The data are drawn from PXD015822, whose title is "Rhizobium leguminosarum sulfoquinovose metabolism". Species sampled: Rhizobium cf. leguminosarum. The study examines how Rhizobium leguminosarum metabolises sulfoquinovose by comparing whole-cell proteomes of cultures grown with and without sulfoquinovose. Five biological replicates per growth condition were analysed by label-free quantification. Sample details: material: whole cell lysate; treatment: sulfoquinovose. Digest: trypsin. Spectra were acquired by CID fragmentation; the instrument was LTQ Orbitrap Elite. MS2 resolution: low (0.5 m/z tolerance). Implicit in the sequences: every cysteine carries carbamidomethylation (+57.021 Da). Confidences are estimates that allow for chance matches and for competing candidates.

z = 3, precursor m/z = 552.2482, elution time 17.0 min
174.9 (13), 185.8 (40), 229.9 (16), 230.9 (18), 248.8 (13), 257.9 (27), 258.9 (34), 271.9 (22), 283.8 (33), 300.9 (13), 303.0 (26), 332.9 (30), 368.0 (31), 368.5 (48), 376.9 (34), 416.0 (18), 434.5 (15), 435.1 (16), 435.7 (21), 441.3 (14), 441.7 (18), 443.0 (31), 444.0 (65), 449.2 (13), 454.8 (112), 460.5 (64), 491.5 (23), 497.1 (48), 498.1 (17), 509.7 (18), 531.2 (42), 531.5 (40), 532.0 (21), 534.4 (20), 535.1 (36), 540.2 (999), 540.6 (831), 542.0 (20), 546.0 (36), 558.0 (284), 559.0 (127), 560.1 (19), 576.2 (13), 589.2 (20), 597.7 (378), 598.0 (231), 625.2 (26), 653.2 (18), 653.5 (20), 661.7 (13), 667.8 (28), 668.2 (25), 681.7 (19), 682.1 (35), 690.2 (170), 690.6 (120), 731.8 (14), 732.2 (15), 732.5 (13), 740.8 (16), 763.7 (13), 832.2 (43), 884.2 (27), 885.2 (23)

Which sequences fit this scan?
#1 QFGQDPNDQQGHQR	0.99

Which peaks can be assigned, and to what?
y5 = 625.2, y9^2 = 540.2, y10^2 = 597.7, y12^2 = 690.2, y12-H2O^3 = 454.8, b5-H2O = 558.0, b5-H2O M+1 = 559.0